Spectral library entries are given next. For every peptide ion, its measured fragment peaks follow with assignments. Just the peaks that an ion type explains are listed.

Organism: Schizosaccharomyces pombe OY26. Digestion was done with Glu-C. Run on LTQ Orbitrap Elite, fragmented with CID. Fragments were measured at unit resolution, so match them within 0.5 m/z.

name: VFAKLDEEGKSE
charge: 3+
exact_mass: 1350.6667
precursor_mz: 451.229
mz_values: [219.0, 247.1, 420.1, 517.8, 544.4, 549.2, 553.4, 618.0, 627.0, 678.3]
intensity_values: [124, 53, 43, 30, 76, 23, 999, 35, 455, 11]
label: ["a2+", "b2+", "y4+", "y9++", "y10-H2O++", "y5+", "y10++", "y11-H2O++", "y11++", "y6+"]
How sure: 0.99